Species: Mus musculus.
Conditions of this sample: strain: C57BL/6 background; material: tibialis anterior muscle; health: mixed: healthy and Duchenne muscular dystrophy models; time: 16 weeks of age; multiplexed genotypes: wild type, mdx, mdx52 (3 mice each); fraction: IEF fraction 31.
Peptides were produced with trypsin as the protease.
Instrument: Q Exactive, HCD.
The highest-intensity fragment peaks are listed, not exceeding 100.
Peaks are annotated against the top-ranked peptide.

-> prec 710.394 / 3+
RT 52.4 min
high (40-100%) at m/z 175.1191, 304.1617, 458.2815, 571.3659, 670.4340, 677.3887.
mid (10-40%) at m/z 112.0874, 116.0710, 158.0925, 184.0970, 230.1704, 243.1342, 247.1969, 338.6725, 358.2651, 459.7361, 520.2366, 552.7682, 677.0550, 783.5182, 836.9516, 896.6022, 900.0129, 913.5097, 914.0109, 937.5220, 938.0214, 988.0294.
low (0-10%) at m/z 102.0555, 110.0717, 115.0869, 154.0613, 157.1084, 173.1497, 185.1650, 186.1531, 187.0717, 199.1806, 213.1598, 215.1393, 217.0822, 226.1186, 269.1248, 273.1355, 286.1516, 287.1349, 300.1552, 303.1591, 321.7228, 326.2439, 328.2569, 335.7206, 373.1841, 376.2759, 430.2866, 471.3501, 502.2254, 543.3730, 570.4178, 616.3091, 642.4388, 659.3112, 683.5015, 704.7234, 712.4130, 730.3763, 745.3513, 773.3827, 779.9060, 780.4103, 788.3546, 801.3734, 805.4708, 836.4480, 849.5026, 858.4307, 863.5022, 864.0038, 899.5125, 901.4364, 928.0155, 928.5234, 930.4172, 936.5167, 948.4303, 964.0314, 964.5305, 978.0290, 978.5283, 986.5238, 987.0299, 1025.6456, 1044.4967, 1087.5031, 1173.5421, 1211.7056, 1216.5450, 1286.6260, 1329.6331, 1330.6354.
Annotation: y2 at 304.16, y1 at 175.12, b3 at 670.43, b1 at 458.28, b2 at 571.37, b4 at 783.52, whole tag at 230.17, y9²⁺ at 552.77, y5²⁺ at 338.67, y4 at 520.24, y7²⁺ at 459.74, imm(R-NH3) at 112.09, y1-NH3 at 158.09, b5 at 896.60, y14²⁺ iso1 at 836.95, b13²⁺ iso1 at 914.01, internal LE at 243.13, b13²⁺ at 913.51, internal LV at 213.16, imm(E) at 102.06, y9-NH3 at 1087.50, internal LV-CO at 185.17, a1 at 430.29, y14²⁺ at 836.45, internal LE-CO at 215.14, y2-NH3 at 287.13, y5-NH3 at 659.31, y2-H2O at 286.15, b14²⁺ iso1 at 978.53, y4-H2O at 502.23, b6 at 1025.65, y6-NH3 at 788.35, y7-NH3 at 901.44, internal LEG at 300.16, internal LVI at 326.24, y1-H2O at 157.11, internal EG at 187.07, y13²⁺ iso1 at 780.41, y10-NH3 at 1216.55, y13²⁺ at 779.91, b3²⁺ at 335.72, b8 at 1211.71, y12²⁺ at 730.38, b14²⁺ at 978.03, b11²⁺ at 805.47, y11-NH3 iso1 at 1330.64, p-NH3³⁺ at 704.72, a2 at 543.37, a3 at 642.44, y11-NH3 at 1329.63, internal ERS at 373.18, internal SE at 217.08
Matches:
#1 [+229.1629]-K[+100.0160]LVILEGELERSEER	highly likely
PTMs: a TMT 6/10/11-plex tag on the N-terminus and succinylation on K1 | Chemical formula: C89[13C]4H158N23[15N]O32 | Theoretical neutral mass: 2128.1579 Da | Bond coverage: 11 of 14 | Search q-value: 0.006 | Species: Mus musculus | Observed mass: 2128.160 Da | Residues the ladder does not order: G7-E8, L9-E10, S12-E13